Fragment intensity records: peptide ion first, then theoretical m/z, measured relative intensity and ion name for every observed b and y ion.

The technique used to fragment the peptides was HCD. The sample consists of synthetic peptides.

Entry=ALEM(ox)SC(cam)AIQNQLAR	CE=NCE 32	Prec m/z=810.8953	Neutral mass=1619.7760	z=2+
Peak m/z,RA,ion
175.119,23.9,y1
185.128,40.5,b2
246.156,28.8,y2
314.171,27.1,b3
359.240,20.7,y3
421.746,0.5,y7++
461.206,10.1,b4
487.299,16.7,y4
537.280,2.3,y9++
548.238,3.7,b5
580.796,0.9,y10++
601.342,45.6,y5
654.313,2.4,y11++
708.269,5.2,b6
718.835,0.7,y12++
729.400,100.0,y6
775.377,0.4,y13++
779.306,5.7,b7
842.484,56.2,y7
892.390,2.7,b8
913.521,57.3,y8
1020.449,0.9,b9
1073.552,41.0,y9
1134.492,0.7,b10
1160.584,63.2,y10
1307.620,8.6,y11
1436.662,3.6,y12
1446.672,0.4,b13
$$$$

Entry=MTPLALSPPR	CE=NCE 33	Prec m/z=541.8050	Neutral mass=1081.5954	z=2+
Peak m/z,RA,ion
175.119,3.2,y1
233.095,15.9,b2
272.172,1.5,y2
285.174,0.4,y5++
320.692,0.2,y6++
330.148,1.1,b3
369.224,28.9,y3
377.235,1.3,y7++
425.761,89.0,y8++
443.232,1.8,b4
456.257,48.8,y4
476.285,4.3,y9++
514.269,2.9,b5
569.341,45.8,y5
627.353,0.7,b6
640.378,100.0,y6
714.385,0.5,b7
753.462,26.2,y7
850.515,58.4,y8
951.562,2.6,y9
$$$$

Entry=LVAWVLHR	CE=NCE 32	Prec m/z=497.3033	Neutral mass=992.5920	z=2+
Peak m/z,RA,ion
175.119,67.0,y1
213.160,100.0,b2
284.197,23.4,b3
312.178,21.8,y2
355.708,10.1,y5++
391.227,14.4,y6++
425.262,49.0,y3
470.276,16.8,b4
524.330,61.5,y4
569.345,3.3,b5
710.410,30.5,y5
781.447,67.4,y6
880.515,5.6,y7
$$$$

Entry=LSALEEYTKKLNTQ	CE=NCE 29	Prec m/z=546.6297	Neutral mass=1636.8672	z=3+
Peak m/z,RA,ion
147.076,4.8,y1
201.123,15.5,b2
248.124,4.7,y2
272.160,4.2,b3
362.167,1.5,y3
475.251,0.8,y4
498.280,2.0,y8++
562.801,4.7,y9++
603.346,3.8,y5
627.322,16.5,y10++
683.864,22.0,y11++
719.383,71.5,y12++
731.441,3.5,y6
762.899,100.0,y13++
832.489,4.9,y7
995.552,4.3,y8
1124.595,3.4,y9
1163.631,1.3,b10
1253.637,2.6,y10
$$$$

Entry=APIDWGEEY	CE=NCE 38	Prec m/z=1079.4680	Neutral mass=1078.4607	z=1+
Peak m/z,RA,ion
169.097,87.8,b2
182.081,19.5,y1
282.181,10.5,b3
311.124,4.1,y2
397.208,100.0,b4
497.188,0.5,y4
583.287,4.5,b5
640.309,4.3,b6
683.267,1.1,y5
769.352,1.5,b7
$$$$

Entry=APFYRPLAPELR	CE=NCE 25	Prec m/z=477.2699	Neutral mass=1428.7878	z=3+
Peak m/z,RA,ion
169.097,6.0,b2
175.119,1.5,y1
257.653,7.9,y4++
288.203,2.0,y2
316.166,1.0,b3
318.169,0.4,b5++
398.240,0.6,y7++
417.246,0.7,y3
423.237,4.9,b7++
458.756,2.6,b8++
476.290,5.0,y8++
514.298,7.7,y4
557.822,24.2,y9++
585.336,2.0,y5
631.356,100.0,y10++
635.330,0.5,b5
679.883,24.9,y11++
795.472,1.5,y7
845.467,1.5,b7
916.504,1.6,b8
$$$$

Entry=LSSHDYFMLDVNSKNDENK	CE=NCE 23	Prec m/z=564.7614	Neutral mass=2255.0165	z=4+
Peak m/z,RA,ion
147.113,5.7,y1
201.123,9.2,b2
261.156,6.8,y2
352.156,2.4,b6++
390.198,2.0,y3
425.690,7.0,b7++
425.877,12.4,y11+++
469.558,9.5,y12+++
474.723,6.7,y8++
491.210,9.9,b8++
524.257,21.2,y9++
547.752,8.3,b9++
581.770,66.7,y10++
605.266,3.4,b10++
638.312,100.0,y11++
656.963,3.4,y16+++
685.974,19.2,y17+++
703.305,12.1,b6
703.833,56.5,y12++
703.978,3.0,b18+++
714.985,54.8,y18+++
777.367,7.7,y13++
850.373,27.6,b7
948.438,2.8,y8
981.413,16.1,b8
$$$$

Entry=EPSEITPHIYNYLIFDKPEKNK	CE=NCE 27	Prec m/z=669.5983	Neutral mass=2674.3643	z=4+
Peak m/z,RA,ion
147.113,5.4,y1
227.103,2.6,b2
261.156,6.1,y2
372.224,14.4,y6++
389.251,2.3,y3
411.240,2.3,y10+++
503.272,9.7,y8++
559.814,14.5,y9++
615.346,12.3,y5
616.356,7.9,y10++
641.344,80.5,y15+++
673.695,96.3,y16+++
697.888,3.9,y11++
707.377,100.0,y17+++
743.441,5.0,y6
745.072,64.0,y18+++
754.909,4.8,y12++
788.086,12.5,y19+++
805.746,5.7,b20+++
817.097,63.0,y20+++
836.441,17.7,y13++
858.468,4.4,y7
892.983,9.8,y14++
961.512,5.0,y15++
1005.536,10.7,y8
1010.039,19.6,y16++
1118.620,4.8,y9
$$$$

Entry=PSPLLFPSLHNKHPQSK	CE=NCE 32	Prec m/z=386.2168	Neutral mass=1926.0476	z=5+
Peak m/z,RA,ion
147.113,27.8,y1
185.092,42.3,b2
230.132,14.9,y4++
234.145,23.9,y2
282.145,11.0,b3
298.661,9.3,y5++
362.203,16.1,y3
363.537,2.7,y9+++
392.548,2.8,y10+++
395.229,89.8,b4
419.730,3.3,y7++
424.898,50.3,y11+++
459.256,100.0,y4
488.260,40.4,y8++
508.313,51.4,b5
544.802,11.0,y9++
545.308,13.9,b10++
588.318,40.2,y10++
596.315,16.7,y5
636.844,13.1,y11++
724.410,7.1,y6
838.453,16.0,y7
839.466,7.3,b8
975.512,2.0,y8
$$$$

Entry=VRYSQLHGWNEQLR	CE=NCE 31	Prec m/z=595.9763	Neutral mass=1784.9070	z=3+
Peak m/z,RA,ion
175.119,14.7,y1
256.177,3.1,b2
288.203,3.2,y2
317.669,4.5,b5++
374.211,1.2,b6++
416.262,8.9,y3
419.240,0.7,b3
442.741,37.7,b7++
471.251,34.4,b8++
506.272,2.9,b4
520.257,36.6,y8++
545.304,8.6,y4
564.291,7.0,b9++
576.799,3.6,y9++
621.312,9.2,b10++
634.331,35.7,b5
640.828,0.6,y10++
659.347,32.6,y5
684.344,2.0,y11++
685.834,8.6,b11++
747.415,76.9,b6
749.863,7.6,b12++
765.876,7.1,y12++
806.405,1.9,b13++
845.426,25.2,y6
884.474,6.5,b7
902.448,100.0,y7
941.495,3.3,b8
1039.507,11.7,y8
1152.591,1.0,y9
$$$$

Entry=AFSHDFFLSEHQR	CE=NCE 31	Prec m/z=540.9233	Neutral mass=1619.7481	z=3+
Peak m/z,RA,ion
175.119,16.2,y1
219.113,15.0,b2
220.622,15.6,y3++
285.143,4.4,y4++
303.178,17.8,y2
306.145,3.2,b3
328.659,20.5,y5++
385.201,8.5,y6++
440.236,38.8,y3
443.204,2.7,b4
458.735,5.8,y7++
532.270,4.1,y8++
569.279,29.2,y4
589.783,11.6,y9++
656.311,100.0,y5
658.313,25.0,y10++
701.829,31.2,y11++
705.299,27.3,b6
769.395,28.3,y6
775.363,3.6,y12++
852.367,30.5,b7
916.464,12.5,y7
965.452,4.4,b8
1063.532,11.7,y8
1178.559,12.9,y9
$$$$

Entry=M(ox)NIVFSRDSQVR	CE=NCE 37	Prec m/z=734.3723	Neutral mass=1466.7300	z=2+
Peak m/z,RA,ion
175.119,79.7,y1
262.086,32.6,b2
274.187,8.0,y2
375.170,25.0,b3
380.707,8.4,y6++
402.246,4.4,y3
424.223,5.7,y7++
474.238,3.4,b4
489.278,100.0,y4
497.757,5.0,y8++
547.291,8.5,y9++
603.833,11.1,y10++
604.305,19.9,y5
660.855,34.4,y11++
847.438,3.0,y7
979.467,3.4,b8
994.506,4.3,y8
1093.575,2.7,y9
1194.557,1.6,b10
$$$$

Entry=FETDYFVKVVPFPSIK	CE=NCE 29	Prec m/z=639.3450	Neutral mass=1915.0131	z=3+
Peak m/z,RA,ion
147.113,5.7,y1
260.197,2.7,y2
277.118,40.4,b2
344.705,7.9,y6++
347.229,1.2,y3
378.166,2.4,b3
394.239,0.7,y7++
444.282,27.6,y4
493.193,2.1,b4
507.821,4.5,y9++
515.748,0.8,b8++
557.355,1.7,y10++
565.282,3.3,b9++
591.350,3.0,y5
614.816,0.9,b10++
630.889,5.1,y11++
656.256,3.8,b5
688.403,71.0,y6
712.421,16.8,y12++
769.935,10.7,y13++
787.471,18.4,y7
803.325,2.3,b6
820.458,100.0,y14++
884.980,29.4,y15++
886.540,19.0,y8
902.393,5.8,b7
1014.635,14.0,y9
1030.488,3.3,b8
1113.703,5.4,y10
1129.556,8.1,b9
1228.625,1.4,b10
1260.771,2.4,y11
1325.678,0.8,b11
$$$$